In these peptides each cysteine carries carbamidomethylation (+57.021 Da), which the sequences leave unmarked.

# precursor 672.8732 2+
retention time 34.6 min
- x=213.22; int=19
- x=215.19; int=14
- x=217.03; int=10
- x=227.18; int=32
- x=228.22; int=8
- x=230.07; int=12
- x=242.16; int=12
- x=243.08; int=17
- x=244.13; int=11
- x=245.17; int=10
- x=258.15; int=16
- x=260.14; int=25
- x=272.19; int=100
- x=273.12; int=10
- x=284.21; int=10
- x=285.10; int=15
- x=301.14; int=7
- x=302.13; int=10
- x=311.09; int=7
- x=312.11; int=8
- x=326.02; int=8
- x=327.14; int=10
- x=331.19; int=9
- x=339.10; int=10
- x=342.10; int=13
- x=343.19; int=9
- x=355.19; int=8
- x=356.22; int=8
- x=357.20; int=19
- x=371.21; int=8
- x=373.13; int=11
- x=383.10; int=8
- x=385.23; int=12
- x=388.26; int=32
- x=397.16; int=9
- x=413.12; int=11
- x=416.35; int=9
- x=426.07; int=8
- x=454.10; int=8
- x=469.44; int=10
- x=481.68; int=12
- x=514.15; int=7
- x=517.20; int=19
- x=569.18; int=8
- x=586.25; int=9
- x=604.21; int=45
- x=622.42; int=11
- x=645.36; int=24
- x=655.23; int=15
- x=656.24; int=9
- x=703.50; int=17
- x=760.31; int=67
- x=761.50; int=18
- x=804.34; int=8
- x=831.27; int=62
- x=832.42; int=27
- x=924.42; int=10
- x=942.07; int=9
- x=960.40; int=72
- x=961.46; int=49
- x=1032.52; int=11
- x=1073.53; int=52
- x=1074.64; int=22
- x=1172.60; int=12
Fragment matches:
260.14 → y_2 +LK
331.19 → y_3 +A
388.26 → y_4 +G
517.20 → y_5 +E
604.21 → y_6 +S
703.50 → y_7 +V
760.31 → y_8 +G
831.27 → y_9 +A
416.35 → y_9^2
960.40 → y_10 +E
1073.53 → y_11 +I
1172.60 → y_12 +V
622.42 → y_13^2 +A
272.19 → b_3 +TAV
385.23 → b_4 +I
514.15 → b_5 +E
242.16 → y_2-H2O
243.08 → y_2-NH3
371.21 → y_4-NH3
586.25 → y_6-H2O
357.20 → a_4
761.50 → y_8+i
832.42 → y_9+i
961.46 → y_10+i
1074.64 → y_11+i
Call: TAVIEAGVSEGALK
Conf.: secure
Precursor error: +1.6 ppm
Intensity explained: 63%
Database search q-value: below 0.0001
Precursor neutral mass: 1343.732 Da

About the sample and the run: Taxon: Bacillus subtilis subsp. subtilis NCIB 3610 = ATCC 6051 = DSM 10. Time-resolved study of metabolic remodeling during pellicle biofilm development in Bacillus subtilis, combining metabolomics, transcriptomics and proteomics. Biofilm cells were sampled at time points from 8 to 32 hours of growth; these runs are proteomic analyses of late biofilm time points. Conditions of this sample: strain: NCIB 3610; material: pellicle biofilm cells; time: 32 h. Proteins were proteolysed with trypsin. The fragmentation method was HCD. Low-resolution MS/MS; allow 0.5 m/z on fragment masses.